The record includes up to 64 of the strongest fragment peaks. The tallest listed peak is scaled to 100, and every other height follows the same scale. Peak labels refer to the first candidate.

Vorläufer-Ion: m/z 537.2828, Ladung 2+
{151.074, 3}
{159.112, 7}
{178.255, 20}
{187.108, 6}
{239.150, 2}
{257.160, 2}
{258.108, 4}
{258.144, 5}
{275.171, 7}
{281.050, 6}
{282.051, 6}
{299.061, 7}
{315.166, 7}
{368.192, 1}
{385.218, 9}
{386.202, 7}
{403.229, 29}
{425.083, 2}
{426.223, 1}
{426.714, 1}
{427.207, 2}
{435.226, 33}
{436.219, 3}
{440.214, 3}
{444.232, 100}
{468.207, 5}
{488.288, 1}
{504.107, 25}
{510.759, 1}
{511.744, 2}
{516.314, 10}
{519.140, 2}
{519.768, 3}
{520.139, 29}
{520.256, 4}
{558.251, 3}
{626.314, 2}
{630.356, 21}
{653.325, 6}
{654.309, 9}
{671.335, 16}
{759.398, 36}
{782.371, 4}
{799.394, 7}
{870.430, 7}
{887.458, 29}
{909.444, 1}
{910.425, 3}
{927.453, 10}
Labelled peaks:
y7²⁺: 444.232
y6: 759.398
y7-H2O²⁺: 435.226
y7: 887.458
y3: 403.229
y5: 630.356
b6: 671.335
b8: 927.453
y4: 516.314
b6-NH3: 654.309
y3-H2O: 385.218
y3-NH3: 386.202
y2: 275.171
y7-NH3: 870.430
a2: 159.112
b7: 799.394
b3: 315.166
b2: 187.108
b6-H2O: 653.325
y2-NH3: 258.144
b7-NH3: 782.371
internal-QE: 258.108
b5: 558.251
b8-NH3: 910.425
y2-H2O: 257.160
b8-H2O: 909.444
Peptide matches:
1) SVQENIQQK [99%]
Modifications: none
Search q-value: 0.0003
Taxon: Homo sapiens
Measured neutral mass: 1072.551 Da
Residues the ladder does not order: S1-V2

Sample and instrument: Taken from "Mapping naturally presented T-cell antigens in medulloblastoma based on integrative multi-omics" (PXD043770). This one is from Homo sapiens. Experimental condition: material: brain tumor tissue; clinical group: medulloblastoma; extract: HLA class I immunoprecipitation (W6/32). Measurement was carried out with no protease digestion. Fragment spectra were generated by CID and measured on Orbitrap Fusion Lumos.